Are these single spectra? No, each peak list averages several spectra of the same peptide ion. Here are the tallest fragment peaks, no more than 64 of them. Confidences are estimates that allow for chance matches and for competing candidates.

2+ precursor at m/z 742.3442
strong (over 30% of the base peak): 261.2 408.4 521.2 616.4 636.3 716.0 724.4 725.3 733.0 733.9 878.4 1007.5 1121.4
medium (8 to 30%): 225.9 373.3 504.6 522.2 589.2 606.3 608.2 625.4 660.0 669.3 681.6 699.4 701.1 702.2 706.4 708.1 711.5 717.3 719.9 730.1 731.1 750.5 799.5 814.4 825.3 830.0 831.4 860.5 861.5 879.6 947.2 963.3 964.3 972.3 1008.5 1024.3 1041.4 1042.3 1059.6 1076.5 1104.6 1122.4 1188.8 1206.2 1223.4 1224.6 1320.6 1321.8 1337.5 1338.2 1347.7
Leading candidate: FSQNEQNDLFNK (99%)
Molecular formula: C64H94N18O23; Calculated monoisotopic mass: 1482.6739 Da; Share of listed intensity explained: 45%; Bonds covered: 10 of 11; Protein: NuA4 acetyltransferase complex subunit Tra2 (tra2, Q10064); Location: 2243-2254; Protein's organism: Schizosaccharomyces pombe; Order not shown by the fragments: F1-S2
Peak identities: 261.2 [y2 +NK], 408.4 [y3 +F], 521.2 [y4 +L], 636.3 [y5 +D], 750.5 [y6 +N], 878.4 [y7 +Q], 1007.5 [y8 +E], 1121.4 [y9 +N], 625.4 [y10^2 +Q], 606.3 [b5], 963.3 [b8 +QND], 1076.5 [b9 +L], 1223.4 [b10 +F], 1337.5 [b11 +N], 589.2 [b5-NH3], 717.3 [b6-NH3], 831.4 [b7-NH3], 1320.6 [b11-NH3], 733.0 [precursor-H2O^2], 522.2 [y4 isotope], 879.6 [y7 isotope], 964.3 [b8 isotope], 1008.5 [y8 isotope], 1122.4 [y9 isotope], 1224.6 [b10 isotope]

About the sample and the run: Source species: Schizosaccharomyces pombe. Precursor fragmentation: CID. Low-resolution MS/MS; allow 0.5 m/z on fragment masses.